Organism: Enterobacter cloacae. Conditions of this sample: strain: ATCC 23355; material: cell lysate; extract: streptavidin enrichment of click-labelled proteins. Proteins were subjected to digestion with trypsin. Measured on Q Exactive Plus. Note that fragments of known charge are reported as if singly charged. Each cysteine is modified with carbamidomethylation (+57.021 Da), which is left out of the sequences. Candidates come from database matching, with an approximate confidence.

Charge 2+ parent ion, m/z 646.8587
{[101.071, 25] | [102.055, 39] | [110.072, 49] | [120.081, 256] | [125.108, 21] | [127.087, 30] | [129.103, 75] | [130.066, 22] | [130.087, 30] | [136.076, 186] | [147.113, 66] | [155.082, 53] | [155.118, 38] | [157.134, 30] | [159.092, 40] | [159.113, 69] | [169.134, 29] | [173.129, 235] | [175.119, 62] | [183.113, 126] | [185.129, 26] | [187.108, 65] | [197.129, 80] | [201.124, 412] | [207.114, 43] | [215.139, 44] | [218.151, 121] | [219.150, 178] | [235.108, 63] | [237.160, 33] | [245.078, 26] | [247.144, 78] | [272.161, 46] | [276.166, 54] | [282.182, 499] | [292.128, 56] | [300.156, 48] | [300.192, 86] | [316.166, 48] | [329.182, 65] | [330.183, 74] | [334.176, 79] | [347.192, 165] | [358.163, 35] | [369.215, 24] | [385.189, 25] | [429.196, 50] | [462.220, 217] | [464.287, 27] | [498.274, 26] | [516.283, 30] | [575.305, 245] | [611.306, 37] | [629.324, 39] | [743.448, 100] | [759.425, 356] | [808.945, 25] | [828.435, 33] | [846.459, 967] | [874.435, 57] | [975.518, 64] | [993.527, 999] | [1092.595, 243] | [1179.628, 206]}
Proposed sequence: LSVFSIALDEAK
Match probability: 0.99
PTMs: none
Formula: C59H97N13O19
Calculated mass: 1291.7024 Da
Explained intensity: 83%
What each peak is: immonium E = 102.055; immonium F = 120.081; y1-18 = 129.103; y1-17 = 130.087; y1 = 147.113; int(IA-28) = 157.134; int(SV-28) = 159.113; a2 = 173.129; b2-18 = 183.113; int(IA) = 185.129; int(SV) = 187.108; b2 = 201.124; int(FS-28) = 207.114; y2 = 218.151; int(VF-28) = 219.150; int(FS) = 235.108; int(DE) = 245.078; int(VF) = 247.144; int(SIA) = 272.161; b3-18 = 282.182; int(ALD) = 300.156; b3 = 300.192; int(SVF-18) = 316.166; y3-18 = 329.182; int(SVF) = 334.176; y3 = 347.192; int(LDE) = 358.163; int(ALDE) = 429.196; y4 = 462.220; b5-18 = 516.283; y5 = 575.305; y7 = 759.425; y8 = 846.459; y9-18 = 975.518; y9 = 993.527; y10 = 1092.595; y11 = 1179.628